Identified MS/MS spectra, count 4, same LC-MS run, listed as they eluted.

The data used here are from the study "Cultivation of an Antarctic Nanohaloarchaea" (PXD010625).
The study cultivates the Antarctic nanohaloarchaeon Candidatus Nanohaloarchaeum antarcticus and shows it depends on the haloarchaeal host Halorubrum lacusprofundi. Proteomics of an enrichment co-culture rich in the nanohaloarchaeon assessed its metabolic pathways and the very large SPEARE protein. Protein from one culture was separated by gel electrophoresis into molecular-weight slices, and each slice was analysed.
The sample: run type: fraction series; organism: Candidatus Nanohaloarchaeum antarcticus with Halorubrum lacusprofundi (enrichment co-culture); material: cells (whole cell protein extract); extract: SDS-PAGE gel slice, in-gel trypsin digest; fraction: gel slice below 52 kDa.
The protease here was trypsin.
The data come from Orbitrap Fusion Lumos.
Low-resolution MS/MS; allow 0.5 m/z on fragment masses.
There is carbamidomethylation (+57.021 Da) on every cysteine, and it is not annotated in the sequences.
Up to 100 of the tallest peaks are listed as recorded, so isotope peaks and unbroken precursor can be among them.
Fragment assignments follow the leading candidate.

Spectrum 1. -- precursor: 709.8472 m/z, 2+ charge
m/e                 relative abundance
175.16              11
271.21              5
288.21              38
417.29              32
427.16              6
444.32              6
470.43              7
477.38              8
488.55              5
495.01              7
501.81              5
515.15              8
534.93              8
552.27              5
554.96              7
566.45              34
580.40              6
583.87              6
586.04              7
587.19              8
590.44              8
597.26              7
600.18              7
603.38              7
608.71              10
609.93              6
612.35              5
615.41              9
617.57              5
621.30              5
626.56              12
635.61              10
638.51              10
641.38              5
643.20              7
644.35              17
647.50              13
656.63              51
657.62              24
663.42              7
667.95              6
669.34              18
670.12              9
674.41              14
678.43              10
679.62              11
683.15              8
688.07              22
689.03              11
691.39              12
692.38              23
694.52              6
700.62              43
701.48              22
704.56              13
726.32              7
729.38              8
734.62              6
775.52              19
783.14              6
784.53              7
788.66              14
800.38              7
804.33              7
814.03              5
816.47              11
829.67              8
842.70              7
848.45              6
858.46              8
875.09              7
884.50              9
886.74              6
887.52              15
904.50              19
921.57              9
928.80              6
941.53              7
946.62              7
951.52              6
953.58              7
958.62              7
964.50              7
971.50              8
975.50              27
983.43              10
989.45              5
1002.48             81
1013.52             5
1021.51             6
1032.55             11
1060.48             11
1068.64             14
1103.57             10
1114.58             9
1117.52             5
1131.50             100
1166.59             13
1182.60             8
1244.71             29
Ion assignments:
175.16 y1+ +R
417.29 y3+ +EI
603.38 y5+ +AD
674.41 y6+ +A
775.52 y7+ +T
904.50 y8+ +E
975.50 y9+ +A
644.35 b6+
816.47 b8+ +TA
887.52 b9+ +A
1002.48 b10+ +D
1244.71 b12+ +EI
427.16 b4-NH3+
1103.57 a11+
288.21 y2+ or b3+
566.45 y10++ or b11++
1114.58 y10-NH3+ or b11-NH3+
1131.50 b11+ or y10+
700.62 precursor-H2O++
Putative peptide: SAERAETAADEIR (confidence 0.99)

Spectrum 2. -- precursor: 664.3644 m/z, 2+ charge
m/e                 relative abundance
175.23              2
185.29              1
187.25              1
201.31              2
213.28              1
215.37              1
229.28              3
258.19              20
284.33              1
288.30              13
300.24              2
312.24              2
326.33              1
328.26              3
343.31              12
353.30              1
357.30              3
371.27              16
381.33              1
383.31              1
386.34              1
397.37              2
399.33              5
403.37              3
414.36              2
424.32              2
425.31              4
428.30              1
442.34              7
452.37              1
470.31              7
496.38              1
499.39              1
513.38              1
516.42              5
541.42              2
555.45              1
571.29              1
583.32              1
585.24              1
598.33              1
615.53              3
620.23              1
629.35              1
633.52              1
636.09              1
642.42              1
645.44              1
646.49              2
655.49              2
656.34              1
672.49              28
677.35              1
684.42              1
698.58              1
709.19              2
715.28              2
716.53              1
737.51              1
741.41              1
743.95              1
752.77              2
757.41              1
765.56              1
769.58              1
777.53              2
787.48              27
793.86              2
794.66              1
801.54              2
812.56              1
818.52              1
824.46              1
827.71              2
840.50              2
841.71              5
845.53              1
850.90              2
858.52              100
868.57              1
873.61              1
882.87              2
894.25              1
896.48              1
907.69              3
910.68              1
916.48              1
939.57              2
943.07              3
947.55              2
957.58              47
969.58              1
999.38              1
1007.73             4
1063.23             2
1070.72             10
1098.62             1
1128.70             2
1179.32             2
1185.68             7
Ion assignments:
288.30 y2+ +LR
403.37 y3+ +D
516.42 y4+ +L
615.53 y5+ +V
672.49 y6+ +G
787.48 y7+ +D
858.52 y8+ +A
957.58 y9+ +V
1070.72 y10+ +L
1185.68 y11+ +D
258.19 b3+ +AAD
371.27 b4+ +L
470.31 b5+ +V
840.50 y8-H2O+
907.69 b10-H2O+
343.31 a4+
442.34 a5+
Putative peptide: AADLVADGVLDLR (confidence 0.99)

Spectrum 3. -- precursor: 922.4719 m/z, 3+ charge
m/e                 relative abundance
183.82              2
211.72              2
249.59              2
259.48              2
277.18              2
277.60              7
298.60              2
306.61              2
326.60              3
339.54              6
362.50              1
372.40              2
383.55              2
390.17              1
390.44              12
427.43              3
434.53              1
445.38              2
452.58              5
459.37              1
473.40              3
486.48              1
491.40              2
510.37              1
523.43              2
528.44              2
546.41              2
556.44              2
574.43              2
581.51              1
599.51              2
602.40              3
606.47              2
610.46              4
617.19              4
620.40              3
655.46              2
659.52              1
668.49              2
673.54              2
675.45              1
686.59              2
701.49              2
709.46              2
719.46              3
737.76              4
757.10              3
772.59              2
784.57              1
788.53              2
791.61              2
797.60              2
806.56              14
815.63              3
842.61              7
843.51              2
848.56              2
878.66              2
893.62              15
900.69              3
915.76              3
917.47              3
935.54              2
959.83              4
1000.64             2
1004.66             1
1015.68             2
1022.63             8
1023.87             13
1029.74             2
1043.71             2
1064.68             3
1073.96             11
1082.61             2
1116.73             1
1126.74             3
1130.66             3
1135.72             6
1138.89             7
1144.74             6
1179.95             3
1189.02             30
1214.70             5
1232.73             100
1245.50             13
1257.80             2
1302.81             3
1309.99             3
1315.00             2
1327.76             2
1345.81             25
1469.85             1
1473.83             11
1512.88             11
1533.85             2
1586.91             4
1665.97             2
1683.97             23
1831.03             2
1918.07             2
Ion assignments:
610.46 y5+
806.56 y7+ +PV
893.62 y8+ +S
1022.63 y9+ +E
1135.72 y10+ +L
1232.73 y11+ +P
617.19 y11++
1345.81 y12+ +L
673.54 y12++
1473.83 y13+ +K
737.76 y13++
1586.91 y14+ +I
1683.97 y15+ +P
842.61 y15++
959.83 y17++ +SF
1023.87 y18++ +E
1073.96 y19++ +V
1189.02 y21++ +TE
1245.50 y22++ +I
1309.99 y23++ +E
390.44 b3+ +M(ox)EI
491.40 b4+ +T
620.40 b5+ +E
719.46 b6+ +V
1214.70 y11-H2O+
1179.95 y21-H2O++
473.40 b4-H2O+
602.40 b5-H2O+
917.47 b8-H2O+
Putative peptide: M(ox)EITEVESFPIKLPLESPVSFSNR (confidence 0.99)

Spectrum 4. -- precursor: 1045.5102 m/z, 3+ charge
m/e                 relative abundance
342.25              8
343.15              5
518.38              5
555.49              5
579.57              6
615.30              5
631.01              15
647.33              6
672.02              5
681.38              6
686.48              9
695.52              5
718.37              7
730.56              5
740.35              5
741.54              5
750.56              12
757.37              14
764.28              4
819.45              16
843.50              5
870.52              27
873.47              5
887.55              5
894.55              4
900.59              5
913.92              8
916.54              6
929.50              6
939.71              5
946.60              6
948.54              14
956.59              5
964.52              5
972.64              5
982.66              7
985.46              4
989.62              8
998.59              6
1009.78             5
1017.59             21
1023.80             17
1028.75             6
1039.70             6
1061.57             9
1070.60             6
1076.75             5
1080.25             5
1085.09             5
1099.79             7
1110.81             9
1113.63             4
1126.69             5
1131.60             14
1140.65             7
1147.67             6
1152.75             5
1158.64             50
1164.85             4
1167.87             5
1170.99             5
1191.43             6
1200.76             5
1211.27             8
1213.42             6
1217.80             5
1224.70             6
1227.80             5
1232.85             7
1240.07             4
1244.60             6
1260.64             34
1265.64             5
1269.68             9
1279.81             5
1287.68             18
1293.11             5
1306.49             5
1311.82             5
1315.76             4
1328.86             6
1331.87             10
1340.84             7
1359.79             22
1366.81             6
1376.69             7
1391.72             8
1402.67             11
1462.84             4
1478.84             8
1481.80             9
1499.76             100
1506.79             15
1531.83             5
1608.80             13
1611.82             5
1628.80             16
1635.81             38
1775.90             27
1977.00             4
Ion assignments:
518.38 y4+
647.33 y5+ +E
718.37 y6+ +A
819.45 y7+ +T
948.54 y8+ +E
1061.57 y9+ +L
1158.64 y10+ +P
1287.68 y11+ +E
1402.67 y12+ +D
1499.76 y13+ +P
750.56 y13++
1628.80 y14+ +E
1775.90 y15+ +F
615.30 b5+
686.48 b6+ +A
757.37 b7+ +A
870.52 b8+ +L
1017.59 b9+ +F
1131.60 b10+ +N
631.01 b11++ +E
1359.79 b12+ +V
1506.79 b13+ +F
1635.81 b14+ +E
1977.00 b17+ +PDE
1244.60 b22++
1140.65 y10-H2O+
1269.68 y11-H2O+
1481.80 y13-H2O+
1611.82 y14-NH3+
740.35 b7-NH3+
1113.63 b10-H2O+
1085.09 b19-H2O++
1478.84 a13+
1260.64 b11+ or y22++
Putative peptide: SREEIAALFNEVFEPDEPLETAEELTR (confidence 0.99)